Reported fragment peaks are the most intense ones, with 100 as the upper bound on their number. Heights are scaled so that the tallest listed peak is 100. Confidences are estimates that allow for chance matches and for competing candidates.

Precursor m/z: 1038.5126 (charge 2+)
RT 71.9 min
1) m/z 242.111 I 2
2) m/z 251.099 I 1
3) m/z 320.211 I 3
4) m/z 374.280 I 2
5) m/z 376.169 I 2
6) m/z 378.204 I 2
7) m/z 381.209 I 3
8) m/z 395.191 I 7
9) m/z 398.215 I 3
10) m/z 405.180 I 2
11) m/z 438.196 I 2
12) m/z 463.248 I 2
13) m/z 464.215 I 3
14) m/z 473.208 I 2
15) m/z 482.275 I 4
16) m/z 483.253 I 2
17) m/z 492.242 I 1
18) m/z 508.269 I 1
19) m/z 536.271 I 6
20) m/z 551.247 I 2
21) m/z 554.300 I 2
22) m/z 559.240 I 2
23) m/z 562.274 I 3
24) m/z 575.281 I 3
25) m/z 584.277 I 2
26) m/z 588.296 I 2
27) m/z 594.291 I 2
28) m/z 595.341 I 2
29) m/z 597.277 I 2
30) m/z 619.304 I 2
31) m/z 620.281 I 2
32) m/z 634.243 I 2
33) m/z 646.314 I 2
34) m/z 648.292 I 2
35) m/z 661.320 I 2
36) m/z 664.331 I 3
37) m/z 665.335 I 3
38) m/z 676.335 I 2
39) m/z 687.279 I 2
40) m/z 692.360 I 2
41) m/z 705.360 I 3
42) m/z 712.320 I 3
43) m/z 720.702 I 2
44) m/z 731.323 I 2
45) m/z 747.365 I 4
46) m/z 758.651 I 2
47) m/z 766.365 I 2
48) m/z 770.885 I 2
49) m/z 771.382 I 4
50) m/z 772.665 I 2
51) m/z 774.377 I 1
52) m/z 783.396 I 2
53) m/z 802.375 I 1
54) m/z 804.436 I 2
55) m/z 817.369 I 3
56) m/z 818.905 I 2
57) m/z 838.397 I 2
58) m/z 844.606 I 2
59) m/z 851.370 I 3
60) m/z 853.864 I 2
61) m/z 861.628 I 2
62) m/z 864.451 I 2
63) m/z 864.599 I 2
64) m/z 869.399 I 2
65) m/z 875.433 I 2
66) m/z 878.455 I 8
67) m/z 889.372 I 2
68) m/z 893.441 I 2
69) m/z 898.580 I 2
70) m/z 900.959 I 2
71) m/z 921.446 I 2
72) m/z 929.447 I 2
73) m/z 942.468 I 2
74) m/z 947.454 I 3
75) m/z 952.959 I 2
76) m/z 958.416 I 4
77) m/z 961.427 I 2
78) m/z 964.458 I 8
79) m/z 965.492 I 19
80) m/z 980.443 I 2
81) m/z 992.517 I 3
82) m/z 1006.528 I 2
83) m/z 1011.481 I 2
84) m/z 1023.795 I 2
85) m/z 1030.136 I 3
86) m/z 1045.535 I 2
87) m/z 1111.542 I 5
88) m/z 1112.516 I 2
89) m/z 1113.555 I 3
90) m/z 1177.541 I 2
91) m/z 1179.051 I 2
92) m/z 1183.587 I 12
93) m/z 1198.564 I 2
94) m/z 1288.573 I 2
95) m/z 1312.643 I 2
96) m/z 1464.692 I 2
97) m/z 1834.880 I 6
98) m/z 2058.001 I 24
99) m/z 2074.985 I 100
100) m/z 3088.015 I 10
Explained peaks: 595.341 is y5, 878.455 is y8, 965.492 is y9, 483.253 is y9²⁺, 1183.587 is y11, 770.885 is y14²⁺, 536.271 is b5, 664.331 is b6, 893.441 is b8, 964.458 is b9, 1111.542 is b10, 1198.564 is b11, 818.905 is y15-NH3²⁺, 242.111 is b3-H2O, 405.180 is b4-H2O, 646.314 is b6-H2O, 747.365 is b7-H2O, 875.433 is b8-H2O, 947.454 is b9-NH3, 1464.692 is b14-NH3, 378.204 is internal LYT, 492.242 is internal SYLQ, 661.320 is internal PDALYT
Top candidate: TASYLQTQAFSPDALYTAK (confidence 0.90)
PTMs: none
Formula: C94H142N22O31
Calculated monoisotopic mass: 2075.0211 Da
Bond coverage: 7 of 18
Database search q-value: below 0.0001
Protein match: Afadin (AFDN, A0A3Q1M9W3)
Protein positions: 1666-1684
Stretches of unproven order: T1-L5, T7-Q8, P12-A14, L15-K19

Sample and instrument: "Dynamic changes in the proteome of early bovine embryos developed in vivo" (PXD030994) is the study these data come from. In terms of species, the sample is from Bos taurus. The sample: strain: Holstein (donor dams); material: pooled embryos; setting: developed in vivo; time: blastocyst. Peptides were produced with trypsin as the protease. Acquisition was done on timsTOF Pro.